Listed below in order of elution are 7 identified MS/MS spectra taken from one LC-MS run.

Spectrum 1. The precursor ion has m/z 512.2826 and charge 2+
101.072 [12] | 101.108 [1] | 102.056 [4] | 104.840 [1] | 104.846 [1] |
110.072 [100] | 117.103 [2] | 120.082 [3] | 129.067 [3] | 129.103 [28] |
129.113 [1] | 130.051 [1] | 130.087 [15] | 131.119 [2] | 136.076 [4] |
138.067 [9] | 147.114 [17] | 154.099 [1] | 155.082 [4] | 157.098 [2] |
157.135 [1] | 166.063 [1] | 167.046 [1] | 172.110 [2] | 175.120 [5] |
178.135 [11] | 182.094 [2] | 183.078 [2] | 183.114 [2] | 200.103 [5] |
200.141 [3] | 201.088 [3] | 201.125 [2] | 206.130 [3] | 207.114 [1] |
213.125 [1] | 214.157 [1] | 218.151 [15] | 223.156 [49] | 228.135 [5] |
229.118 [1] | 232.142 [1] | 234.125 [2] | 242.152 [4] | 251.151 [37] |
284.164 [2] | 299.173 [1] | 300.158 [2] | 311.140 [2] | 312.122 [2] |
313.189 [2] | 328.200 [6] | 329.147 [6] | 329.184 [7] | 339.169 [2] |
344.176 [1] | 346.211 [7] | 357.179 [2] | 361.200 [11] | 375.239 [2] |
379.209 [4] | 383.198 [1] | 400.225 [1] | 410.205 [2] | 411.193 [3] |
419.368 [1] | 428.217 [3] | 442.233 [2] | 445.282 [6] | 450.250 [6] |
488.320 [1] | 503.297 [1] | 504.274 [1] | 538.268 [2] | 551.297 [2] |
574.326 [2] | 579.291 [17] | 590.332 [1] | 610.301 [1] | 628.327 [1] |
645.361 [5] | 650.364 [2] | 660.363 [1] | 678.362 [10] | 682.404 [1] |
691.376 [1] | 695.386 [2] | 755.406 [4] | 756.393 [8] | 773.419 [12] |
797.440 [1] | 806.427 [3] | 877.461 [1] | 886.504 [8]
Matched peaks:
147.114	y(1) +K
218.151	y(2) +A
346.211	y(3) +Q
445.282	y(4) +V
574.326	y(5) +E
645.361	y(6) +A
773.419	y(7) +Q
886.504	y(8) +L
251.151	b(2) +HL
379.209	b(3) +Q
450.250	b(4) +A
579.291	b(5) +E
678.362	b(6) +V
806.427	b(7) +Q
877.461	b(8) +A
129.103	y(1)-H2O
130.087	y(1)-NH3
200.141	y(2)-H2O
201.125	y(2)-NH3
328.200	y(3)-H2O
329.184	y(3)-NH3
628.327	y(6)-NH3
755.406	y(7)-H2O
756.393	y(7)-NH3
361.200	b(3)-H2O
223.156	a(2)
551.297	a(5)
650.364	a(6)
172.110	int. QA-CO
183.078	int. AE-H2O
200.103	int. QA
201.088	int. AE
214.157	int. LQ-CO
228.135	int. VQ
229.118	int. EV
242.152	int. LQ
299.173	int. VQA
300.158	int. AEV
313.189	int. LQA
329.147	int. QAE
339.169	int. EVQ-H2O
357.179	int. EVQ
428.217	int. QAEV
442.233	int. LQAE
101.072	imm. Q
101.108	imm. K
102.056	imm. E
110.072	imm. H
Sequences that fit:
1) HLQAEVQAK 99%
Species: Bordetella bronchiseptica
Residues the ladder does not order: none

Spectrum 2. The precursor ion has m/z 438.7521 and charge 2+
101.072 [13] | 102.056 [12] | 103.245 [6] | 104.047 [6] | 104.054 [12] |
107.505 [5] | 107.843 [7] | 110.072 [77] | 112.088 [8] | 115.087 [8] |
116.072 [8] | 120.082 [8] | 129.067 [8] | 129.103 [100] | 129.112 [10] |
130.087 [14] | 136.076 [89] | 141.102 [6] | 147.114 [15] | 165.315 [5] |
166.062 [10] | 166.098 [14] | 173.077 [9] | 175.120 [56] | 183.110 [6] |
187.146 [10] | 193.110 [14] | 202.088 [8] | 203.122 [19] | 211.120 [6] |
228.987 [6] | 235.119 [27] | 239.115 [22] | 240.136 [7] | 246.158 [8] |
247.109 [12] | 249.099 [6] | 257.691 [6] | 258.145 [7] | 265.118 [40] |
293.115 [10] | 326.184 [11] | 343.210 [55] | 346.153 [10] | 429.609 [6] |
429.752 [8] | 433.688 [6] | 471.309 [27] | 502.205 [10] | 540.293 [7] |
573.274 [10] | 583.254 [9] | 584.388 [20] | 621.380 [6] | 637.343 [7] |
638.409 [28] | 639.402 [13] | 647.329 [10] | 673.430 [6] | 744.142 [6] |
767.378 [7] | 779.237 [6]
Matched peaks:
175.120	y(1) +R
246.158	y(2) +A
343.210	y(3) +P
471.309	y(4) +K
584.388	y(5) +L
293.115	b(2) +EY
326.184	y(3)-NH3
102.056	a(1)
265.118	a(2)
429.752	p-H2O 2+
112.088	imm. R-NH3
136.076	imm. Y
Sequences that fit:
1) EYLKPAR 99%
Species: Bordetella bronchiseptica
Residues the ladder does not order: E1-Y2

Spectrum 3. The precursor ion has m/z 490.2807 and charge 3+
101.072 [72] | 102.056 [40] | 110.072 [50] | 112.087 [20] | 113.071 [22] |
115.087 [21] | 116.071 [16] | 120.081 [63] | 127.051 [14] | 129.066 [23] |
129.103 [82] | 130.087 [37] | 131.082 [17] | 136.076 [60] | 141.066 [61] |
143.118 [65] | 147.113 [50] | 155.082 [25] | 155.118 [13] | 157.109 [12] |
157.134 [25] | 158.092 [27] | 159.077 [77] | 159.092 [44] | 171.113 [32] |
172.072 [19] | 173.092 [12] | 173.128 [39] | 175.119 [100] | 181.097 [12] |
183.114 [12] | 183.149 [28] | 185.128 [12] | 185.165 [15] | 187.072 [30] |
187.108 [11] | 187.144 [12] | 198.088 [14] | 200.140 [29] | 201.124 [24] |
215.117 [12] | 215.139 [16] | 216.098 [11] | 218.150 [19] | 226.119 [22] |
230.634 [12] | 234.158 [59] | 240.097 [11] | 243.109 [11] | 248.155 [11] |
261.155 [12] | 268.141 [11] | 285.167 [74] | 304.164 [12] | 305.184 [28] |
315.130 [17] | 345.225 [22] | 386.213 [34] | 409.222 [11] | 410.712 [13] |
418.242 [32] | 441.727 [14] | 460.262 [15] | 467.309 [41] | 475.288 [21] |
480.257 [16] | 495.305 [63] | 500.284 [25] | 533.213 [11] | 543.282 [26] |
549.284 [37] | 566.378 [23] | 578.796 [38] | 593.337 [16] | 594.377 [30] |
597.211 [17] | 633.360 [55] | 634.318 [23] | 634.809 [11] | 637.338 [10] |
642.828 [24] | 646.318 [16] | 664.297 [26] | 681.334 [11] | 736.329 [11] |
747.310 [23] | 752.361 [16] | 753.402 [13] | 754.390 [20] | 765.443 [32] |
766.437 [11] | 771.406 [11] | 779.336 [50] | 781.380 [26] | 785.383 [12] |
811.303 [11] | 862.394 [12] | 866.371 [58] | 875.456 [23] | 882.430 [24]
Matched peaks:
147.113	y(1) +K
218.150	y(2) +A
305.184	y(3) +S
475.288	y(5) +GL
633.360	y(7) +GT
875.456	y(11)
285.167	b(2) +RQ
495.305	b(4) +PI
248.155	b(4) 2+
594.377	b(5) +V
765.443	b(8) +GGG
129.103	y(1)-H2O
130.087	y(1)-NH3
200.140	y(2)-H2O
201.124	y(2)-NH3
268.141	b(2)-NH3
467.309	a(4)
566.378	a(5)
101.072	imm. Q
112.087	imm. R-NH3
Sequences that fit:
1) RQPIVGGGAGTGLSAK 99%
Species: Bordetella bronchiseptica
Residues the ladder does not order: R1-Q2, P3-I4, G10-T11, G12-L13

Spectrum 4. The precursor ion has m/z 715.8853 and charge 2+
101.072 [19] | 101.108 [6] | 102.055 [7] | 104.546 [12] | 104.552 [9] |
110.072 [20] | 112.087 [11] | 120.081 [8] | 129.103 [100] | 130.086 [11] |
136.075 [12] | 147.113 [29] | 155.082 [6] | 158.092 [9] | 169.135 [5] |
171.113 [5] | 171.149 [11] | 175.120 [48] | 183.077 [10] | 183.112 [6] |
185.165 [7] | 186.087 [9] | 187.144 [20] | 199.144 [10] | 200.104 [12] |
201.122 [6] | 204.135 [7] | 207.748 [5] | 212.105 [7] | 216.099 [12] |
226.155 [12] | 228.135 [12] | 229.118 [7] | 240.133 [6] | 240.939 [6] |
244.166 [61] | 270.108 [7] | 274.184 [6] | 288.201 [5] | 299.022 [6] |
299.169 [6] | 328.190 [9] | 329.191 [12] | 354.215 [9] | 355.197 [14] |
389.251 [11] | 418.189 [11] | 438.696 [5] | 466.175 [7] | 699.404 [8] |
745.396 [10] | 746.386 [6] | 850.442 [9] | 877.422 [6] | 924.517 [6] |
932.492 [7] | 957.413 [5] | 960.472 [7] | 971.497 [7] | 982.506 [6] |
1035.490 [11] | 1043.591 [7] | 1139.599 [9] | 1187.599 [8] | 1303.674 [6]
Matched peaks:
147.113	y(1) +K
244.166	y(2) +P
924.517	y(9)
1139.599	y(12) +GTG
960.472	b(10)
1187.599	b(12) +VQ
129.103	y(1)-H2O
130.086	y(1)-NH3
226.155	y(2)-H2O
354.215	y(3)-H2O
355.197	y(3)-NH3
101.108	a(1)
216.099	int. GTG
270.108	int. GPD
299.169	int. AVQ
101.072	imm. Q
136.075	imm. Y
Sequences that fit:
1) KYGTGPDGLAVQPK 90%
Species: Bordetella bronchiseptica
Residues the ladder does not order: K1-Y2, G3-G5, P6-A10, V11-Q12

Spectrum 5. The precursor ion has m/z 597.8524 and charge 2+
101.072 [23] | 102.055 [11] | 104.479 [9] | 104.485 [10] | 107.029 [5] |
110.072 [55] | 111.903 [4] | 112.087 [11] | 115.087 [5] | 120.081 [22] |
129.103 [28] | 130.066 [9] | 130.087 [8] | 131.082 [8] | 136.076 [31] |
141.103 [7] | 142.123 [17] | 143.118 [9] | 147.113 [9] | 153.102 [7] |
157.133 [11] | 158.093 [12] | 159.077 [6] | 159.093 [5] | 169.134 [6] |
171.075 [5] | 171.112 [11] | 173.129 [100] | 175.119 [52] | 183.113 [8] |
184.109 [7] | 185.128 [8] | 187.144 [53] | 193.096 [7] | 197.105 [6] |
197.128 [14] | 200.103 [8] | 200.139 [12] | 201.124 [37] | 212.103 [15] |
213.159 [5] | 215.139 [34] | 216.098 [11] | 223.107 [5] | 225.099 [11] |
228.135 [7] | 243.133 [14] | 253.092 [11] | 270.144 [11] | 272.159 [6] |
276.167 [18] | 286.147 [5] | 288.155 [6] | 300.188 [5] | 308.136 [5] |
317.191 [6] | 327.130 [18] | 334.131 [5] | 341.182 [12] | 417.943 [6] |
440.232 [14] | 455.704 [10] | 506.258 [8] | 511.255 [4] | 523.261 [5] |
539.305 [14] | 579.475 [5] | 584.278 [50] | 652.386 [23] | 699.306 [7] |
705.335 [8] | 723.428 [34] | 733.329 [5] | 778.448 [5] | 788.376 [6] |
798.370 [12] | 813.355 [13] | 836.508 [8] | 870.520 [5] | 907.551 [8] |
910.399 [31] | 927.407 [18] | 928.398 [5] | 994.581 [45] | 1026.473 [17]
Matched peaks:
175.119	y(1) +R
440.232	y(3) +HQ
539.305	y(4) +V
652.386	y(5) +L
723.428	y(6) +A
836.508	y(7) +L
907.551	y(8) +A
994.581	y(9) +S
201.124	b(2) +TV
288.155	b(3) +S
158.093	y(1)-NH3
286.147	y(2)-NH3
183.113	b(2)-H2O
270.144	b(3)-H2O
341.182	b(4)-H2O
173.129	a(2)
272.159	int. SAL
101.072	imm. Q
110.072	imm. H
112.087	imm. R-NH3
Sequences that fit:
1) TVSALALVHQR 99%
Species: Bordetella bronchiseptica
Residues the ladder does not order: T1-V2, H9-Q10

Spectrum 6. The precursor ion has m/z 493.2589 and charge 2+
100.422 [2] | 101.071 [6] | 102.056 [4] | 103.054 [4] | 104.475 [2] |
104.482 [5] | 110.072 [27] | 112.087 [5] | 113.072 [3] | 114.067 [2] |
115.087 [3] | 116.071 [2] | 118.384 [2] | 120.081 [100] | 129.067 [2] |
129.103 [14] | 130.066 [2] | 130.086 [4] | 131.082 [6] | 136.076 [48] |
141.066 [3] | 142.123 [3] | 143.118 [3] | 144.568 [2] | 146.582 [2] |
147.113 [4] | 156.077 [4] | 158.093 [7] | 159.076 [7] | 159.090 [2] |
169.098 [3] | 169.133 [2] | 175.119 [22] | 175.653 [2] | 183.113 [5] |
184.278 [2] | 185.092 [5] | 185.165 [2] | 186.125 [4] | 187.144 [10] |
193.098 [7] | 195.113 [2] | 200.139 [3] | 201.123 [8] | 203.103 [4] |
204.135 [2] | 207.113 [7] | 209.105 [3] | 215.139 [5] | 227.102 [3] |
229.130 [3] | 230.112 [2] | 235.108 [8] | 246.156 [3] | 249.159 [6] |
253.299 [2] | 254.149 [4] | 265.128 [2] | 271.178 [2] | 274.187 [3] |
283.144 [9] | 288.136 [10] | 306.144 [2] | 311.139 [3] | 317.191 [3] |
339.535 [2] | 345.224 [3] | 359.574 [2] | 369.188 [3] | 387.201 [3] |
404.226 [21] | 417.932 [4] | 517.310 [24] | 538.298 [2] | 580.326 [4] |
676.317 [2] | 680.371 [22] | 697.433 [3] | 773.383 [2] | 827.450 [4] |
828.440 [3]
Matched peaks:
175.119	y(1) +R
246.156	y(2) +A
317.191	y(3) +A
404.226	y(4) +S
517.310	y(5) +I
680.371	y(6) +Y
827.450	y(7) +F
159.076	b(2) +AS
306.144	b(3) +F
158.093	y(1)-NH3
229.130	y(2)-NH3
387.201	y(4)-NH3
141.066	b(2)-H2O
288.136	b(3)-H2O
131.082	a(2)
183.113	int. IS-H2O
201.123	int. IS
207.113	int. SF-CO
230.112	int. SAA
235.108	int. SF
283.144	int. FY-CO
311.139	int. FY
112.087	imm. R-NH3
120.081	imm. F
136.076	imm. Y
Sequences that fit:
1) ASFYISAAR 99%
Species: Bordetella bronchiseptica
Residues the ladder does not order: A1-S2

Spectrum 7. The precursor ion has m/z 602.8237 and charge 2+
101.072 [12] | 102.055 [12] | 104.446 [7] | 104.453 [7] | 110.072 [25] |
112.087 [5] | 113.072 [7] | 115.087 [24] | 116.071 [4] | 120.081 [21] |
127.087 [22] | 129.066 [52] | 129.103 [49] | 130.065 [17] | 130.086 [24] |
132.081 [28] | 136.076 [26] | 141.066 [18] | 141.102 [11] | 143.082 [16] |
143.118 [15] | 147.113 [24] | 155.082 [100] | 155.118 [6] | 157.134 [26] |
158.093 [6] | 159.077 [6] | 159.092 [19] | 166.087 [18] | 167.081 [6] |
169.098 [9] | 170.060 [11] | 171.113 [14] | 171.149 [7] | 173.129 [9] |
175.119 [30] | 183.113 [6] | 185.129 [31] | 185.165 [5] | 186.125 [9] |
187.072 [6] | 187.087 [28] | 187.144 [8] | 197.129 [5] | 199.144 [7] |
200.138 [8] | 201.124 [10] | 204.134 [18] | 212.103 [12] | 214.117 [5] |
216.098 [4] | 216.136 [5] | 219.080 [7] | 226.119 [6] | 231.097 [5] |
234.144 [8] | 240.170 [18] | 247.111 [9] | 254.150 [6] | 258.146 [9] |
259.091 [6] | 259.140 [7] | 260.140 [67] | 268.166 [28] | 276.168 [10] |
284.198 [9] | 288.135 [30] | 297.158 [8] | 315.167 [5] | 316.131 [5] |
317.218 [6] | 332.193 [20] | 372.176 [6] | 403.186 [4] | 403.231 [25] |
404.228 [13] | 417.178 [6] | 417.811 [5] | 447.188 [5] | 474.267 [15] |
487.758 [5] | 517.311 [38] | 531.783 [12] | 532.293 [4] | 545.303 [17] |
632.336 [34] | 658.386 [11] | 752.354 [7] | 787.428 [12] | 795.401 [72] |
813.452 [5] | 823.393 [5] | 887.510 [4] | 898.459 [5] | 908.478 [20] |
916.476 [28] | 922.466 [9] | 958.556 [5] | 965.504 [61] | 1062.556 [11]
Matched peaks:
175.119	y(1) +R
276.168	y(2) +T
404.228	y(3) +Q
517.311	y(4) +L
632.336	y(5) +D
795.401	y(6) +Y
908.478	y(7) +I
965.504	y(8) +G
1062.556	y(9) +P
531.783	y(9) 2+
143.082	b(2) +AA
297.158	b(4) +PG
158.093	y(1)-NH3
259.140	y(2)-NH3
115.087	a(2)
226.119	int. APG
268.166	int. PGI
101.072	imm. Q
112.087	imm. R-NH3
136.076	imm. Y
Sequences that fit:
1) AAPGIYDLQTR 90%
Species: Bordetella bronchiseptica
Residues the ladder does not order: none
Likely co-fragmented peptide: TWEELAAAGQK [z=2] - y(1) 147.113, b(2) 288.135, y(3) 332.193, y(4) 403.231, b(3) 417.178, y(5) 474.267, y(6) 545.303, y(7) 658.386, y(8) 787.428, y(9) 916.476

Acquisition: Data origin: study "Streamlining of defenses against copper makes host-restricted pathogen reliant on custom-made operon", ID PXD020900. Species sampled: Bordetella bronchiseptica. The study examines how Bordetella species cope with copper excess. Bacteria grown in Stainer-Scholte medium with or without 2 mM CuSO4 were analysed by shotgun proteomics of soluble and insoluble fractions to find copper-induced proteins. The sample: material: cells; medium: Stainer-Scholte medium. Proteolysis was carried out with trypsin. What were the spectra measured on? Q Exactive.